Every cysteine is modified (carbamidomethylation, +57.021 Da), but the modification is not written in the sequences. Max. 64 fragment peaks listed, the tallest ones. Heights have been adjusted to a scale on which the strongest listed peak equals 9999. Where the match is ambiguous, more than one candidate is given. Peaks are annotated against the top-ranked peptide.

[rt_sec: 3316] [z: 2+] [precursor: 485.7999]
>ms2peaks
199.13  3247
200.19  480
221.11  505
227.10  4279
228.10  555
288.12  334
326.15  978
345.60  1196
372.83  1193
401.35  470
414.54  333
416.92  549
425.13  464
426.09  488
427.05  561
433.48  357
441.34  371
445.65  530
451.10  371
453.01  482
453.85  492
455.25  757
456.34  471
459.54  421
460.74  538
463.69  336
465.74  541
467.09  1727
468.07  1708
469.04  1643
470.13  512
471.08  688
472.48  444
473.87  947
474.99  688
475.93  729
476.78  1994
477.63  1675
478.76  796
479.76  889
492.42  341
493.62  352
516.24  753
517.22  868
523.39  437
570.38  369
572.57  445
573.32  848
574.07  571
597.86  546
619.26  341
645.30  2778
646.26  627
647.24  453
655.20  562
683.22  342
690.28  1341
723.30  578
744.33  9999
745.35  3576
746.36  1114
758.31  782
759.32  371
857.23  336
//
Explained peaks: 199.13 a2; 227.10 b2; 288.12 y2; 326.15 b3; 372.83 y6²⁺; 401.35 y3; 455.25 b4; 476.78 parent-H2O²⁺; 516.24 y4; 570.38 b5; 645.30 y5; 646.26 y5 13C; 744.33 y6; 745.35 y6 13C
Suggested sequence: ILVEDIIR
Confidence: fairly high
Other contenders: nothing close
Modified residues: none
Chemical formula: C44H79N11O13
Precursor error: -0.7 ppm
Backbone bonds with an ion: 5 of 7
Measured neutral mass: 969.585 Da
Order not shown by the fragments: I7-R8

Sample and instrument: Proteins were proteolysed with trypsin. Fragmentation was carried out by CID. MS2 resolution: low (0.5 m/z tolerance).